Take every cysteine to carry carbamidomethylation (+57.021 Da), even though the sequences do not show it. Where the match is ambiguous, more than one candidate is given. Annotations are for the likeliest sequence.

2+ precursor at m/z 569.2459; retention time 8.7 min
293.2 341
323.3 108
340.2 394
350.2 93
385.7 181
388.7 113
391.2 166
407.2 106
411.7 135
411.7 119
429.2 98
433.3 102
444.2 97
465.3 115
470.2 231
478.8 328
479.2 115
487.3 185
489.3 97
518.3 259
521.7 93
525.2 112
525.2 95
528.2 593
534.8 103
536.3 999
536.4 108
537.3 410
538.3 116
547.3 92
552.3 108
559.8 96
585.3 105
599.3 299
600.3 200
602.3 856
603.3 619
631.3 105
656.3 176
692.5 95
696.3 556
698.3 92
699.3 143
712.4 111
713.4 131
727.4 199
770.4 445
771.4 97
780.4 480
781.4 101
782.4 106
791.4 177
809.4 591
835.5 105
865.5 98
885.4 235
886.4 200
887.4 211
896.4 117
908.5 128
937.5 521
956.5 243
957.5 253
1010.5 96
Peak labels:
536.3,y5
780.4,y7
908.5,y8
602.3,b5
699.3,b6
770.4,b7
885.4,b8
956.5,b9
478.8,b9^2
518.3,y5-H2O
340.2,b3-H2O
585.3,b5-NH3
350.2,y3-H2O or b6^2
771.4,b7 M+1
781.4,y7 M+1
First choice: DNKPM(ox)PADAY
Probability: 99%
PTMs: oxidation on M5
Calculated mass: 1136.4808 Da
Mass error: -3.1 ppm
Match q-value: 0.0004
Measured neutral mass: 1136.477 Da
Order not fixed by the main ion series: D1-N2, P4-M5

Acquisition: Derived from Saccharomyces cerevisiae. Sample conditions: strain: BY4741; material: isolated vacuoles; genotype: wild type; time: stationary phase. Proteins were subjected to digestion with trypsin. Expect fragment mass errors of up to 0.5 m/z.